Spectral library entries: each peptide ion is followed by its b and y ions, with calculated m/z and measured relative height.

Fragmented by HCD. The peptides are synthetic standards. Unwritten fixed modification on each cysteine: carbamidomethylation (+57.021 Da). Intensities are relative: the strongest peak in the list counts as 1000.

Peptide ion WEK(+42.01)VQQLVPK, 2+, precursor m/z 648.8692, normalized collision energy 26
147.11 / 90 (y1)
244.17 / 1000 (y2)
316.13 / 160 (b2)
343.23 / 150 (y3)
486.23 / 250 (b3)
491.31 / 30 (y8++)
584.38 / 30 (y5)
585.30 / 110 (b4)
712.44 / 230 (y6)
811.50 / 230 (y7)
841.42 / 30 (b6)
954.50 / 120 (b7)
981.61 / 370 (y8)
1053.57 / 290 (b8)
1110.65 / 160 (y9)

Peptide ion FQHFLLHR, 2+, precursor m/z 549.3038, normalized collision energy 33
175.12 / 290 (y1)
276.13 / 150 (b2)
312.18 / 160 (y2)
411.74 / 1000 (y6++)
413.19 / 300 (b3)
425.26 / 200 (y3)
475.77 / 30 (y7++)
538.35 / 500 (y4)
560.26 / 50 (b4)
673.35 / 60 (b5)
685.41 / 930 (y5)
786.43 / 40 (b6)
822.47 / 890 (y6)
923.49 / 10 (b7)
950.53 / 30 (y7)

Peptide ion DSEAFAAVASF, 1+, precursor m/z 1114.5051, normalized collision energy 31
166.09 / 50 (y1)
203.07 / 90 (b2)
253.12 / 110 (y2)
324.16 / 50 (y3)
332.11 / 240 (b3)
403.15 / 700 (b4)
550.21 / 320 (b5)
621.25 / 830 (b6)
692.29 / 1000 (b7)
791.36 / 220 (b8)
862.39 / 50 (b9)

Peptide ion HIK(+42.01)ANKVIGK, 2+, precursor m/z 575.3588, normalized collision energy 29
147.11 / 410 (y1)
204.13 / 810 (y2)
251.15 / 870 (b2)
317.22 / 580 (y3)
417.25 / 300 (b7++)
421.26 / 90 (b3)
473.80 / 280 (b8++)
492.29 / 70 (b4)
506.83 / 350 (y9++)
606.34 / 80 (b5)
729.46 / 270 (y7)
734.43 / 240 (b6)
833.50 / 280 (b7)
899.57 / 1000 (y8)
946.58 / 490 (b8)
1003.60 / 80 (b9)
1012.65 / 240 (y9)

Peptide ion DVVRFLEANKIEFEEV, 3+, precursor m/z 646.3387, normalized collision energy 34
118.09 / 1000 (y1)
215.10 / 202 (b2)
247.13 / 124 (y2)
314.17 / 34 (b3)
376.17 / 22 (y3)
430.24 / 22 (b7++)
470.27 / 135 (b4)
522.78 / 11 (b9++)
523.24 / 22 (y4)
586.82 / 67 (b10++)
617.34 / 135 (b5)
643.37 / 191 (b11++)
707.89 / 303 (b12++)
730.42 / 326 (b6)
781.42 / 101 (b13++)
845.94 / 101 (b14++)
859.47 / 393 (b7)
861.96 / 45 (y14++)
893.46 / 11 (y7)
910.46 / 90 (b15++)
930.50 / 214 (b8)
1044.55 / 292 (b9)
1078.54 / 11 (y9)
1172.64 / 67 (b10)
1285.73 / 22 (b11)

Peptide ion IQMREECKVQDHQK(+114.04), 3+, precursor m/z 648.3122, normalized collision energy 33
242.15 / 320 (b2)
261.16 / 430 (y1)
389.21 / 150 (y2)
526.27 / 270 (y3)
538.25 / 330 (b8++)
578.78 / 340 (y8++)
587.79 / 350 (b9++)
641.30 / 230 (y4)
643.30 / 140 (y9++)
709.33 / 150 (b11++)
769.36 / 500 (y5)
777.86 / 1000 (b12++)
785.87 / 130 (y11++)
787.38 / 510 (b6)
841.89 / 450 (b13++)
851.39 / 800 (y12++)
868.43 / 440 (y6)
915.42 / 570 (y13++)
947.41 / 280 (b7)
1075.50 / 230 (b8)

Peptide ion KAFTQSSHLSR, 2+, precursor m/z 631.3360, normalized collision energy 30
175.12 / 210 (y1)
200.14 / 160 (b2)
262.15 / 170 (y2)
347.21 / 200 (b3)
375.24 / 100 (y3)
448.26 / 110 (b4)
458.24 / 160 (y8++)
500.76 / 40 (b9++)
512.29 / 150 (y4)
531.77 / 730 (y9++)
567.29 / 540 (y10++)
576.31 / 50 (b5)
599.33 / 260 (y5)
686.36 / 740 (y6)
750.38 / 40 (b7)
814.42 / 710 (y7)
887.44 / 40 (b8)
915.46 / 1000 (y8)
1000.52 / 110 (b9)
1062.53 / 990 (y9)
1087.55 / 40 (b10)
1133.57 / 820 (y10)

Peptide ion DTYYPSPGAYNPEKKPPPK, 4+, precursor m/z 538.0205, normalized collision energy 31
147.11 / 20 (y1)
171.11 / 20 (y3++)
217.08 / 160 (b2)
244.17 / 40 (y2)
341.22 / 80 (y3)
347.73 / 20 (y6++)
380.15 / 200 (b3)
438.27 / 270 (y4)
460.78 / 80 (y8++)
474.93 / 650 (y13+++)
503.94 / 20 (y14+++)
517.80 / 30 (y9++)
536.29 / 130 (y15+++)
543.21 / 150 (b4)
566.37 / 40 (y5)
590.65 / 50 (y16+++)
599.33 / 70 (y10++)
634.85 / 90 (y11++)
640.26 / 60 (b5)
663.36 / 390 (y12++)
694.46 / 40 (y6)
711.89 / 1000 (y13++)
727.29 / 10 (b6)
755.41 / 140 (y14++)
803.93 / 220 (y15++)
920.56 / 110 (y8)
1034.60 / 20 (y9)
1197.66 / 10 (y10)

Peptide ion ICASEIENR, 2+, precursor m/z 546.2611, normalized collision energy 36
175.12 / 90 (y1)
274.12 / 210 (b2)
289.16 / 210 (y2)
345.16 / 30 (b3)
418.20 / 100 (y3)
489.72 / 20 (y8++)
531.29 / 210 (y4)
660.33 / 140 (y5)
747.36 / 570 (y6)
818.40 / 1000 (y7)
978.43 / 400 (y8)

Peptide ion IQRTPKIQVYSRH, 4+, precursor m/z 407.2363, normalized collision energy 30
156.08 / 222 (y1)
200.11 / 37 (y3++)
242.15 / 130 (b2)
250.15 / 37 (b4++)
281.64 / 111 (y4++)
312.18 / 74 (y2)
322.53 / 37 (b8+++)
331.17 / 19 (y5++)
362.73 / 148 (b6++)
398.25 / 56 (b3)
399.21 / 1000 (y3)
419.27 / 130 (b7++)
483.30 / 278 (b8++)
490.96 / 56 (b12+++)
504.95 / 333 (y12+++)
532.83 / 111 (b9++)
562.27 / 871 (y4)
661.34 / 204 (y5)
724.45 / 148 (b6)
789.40 / 93 (y6)
837.53 / 19 (b7)
902.48 / 19 (y7)

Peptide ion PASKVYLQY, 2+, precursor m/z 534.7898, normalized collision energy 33
169.10 / 400 (b2)
182.08 / 1000 (y1)
242.15 / 170 (b5++)
256.13 / 140 (b3)
310.14 / 300 (y2)
323.68 / 70 (b6++)
380.22 / 200 (b7++)
384.22 / 350 (b4)
423.22 / 50 (y3)
444.25 / 190 (b8++)
483.29 / 280 (b5)
586.29 / 40 (y4)
646.36 / 320 (b6)
685.36 / 10 (y5)
759.44 / 380 (b7)
813.45 / 30 (y6)
887.50 / 140 (b8)
900.48 / 180 (y7)
971.52 / 150 (y8)

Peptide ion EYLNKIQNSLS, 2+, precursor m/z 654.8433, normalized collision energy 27
219.13 / 510 (y2)
293.11 / 1000 (b2)
406.20 / 204 (b3)
520.24 / 286 (b4)
545.78 / 459 (b9++)
548.27 / 194 (y5)
761.42 / 347 (b6)
789.45 / 245 (y7)
889.48 / 490 (b7)
903.49 / 714 (y8)
1003.52 / 184 (b8)
1016.57 / 633 (y9)
1090.55 / 582 (b9)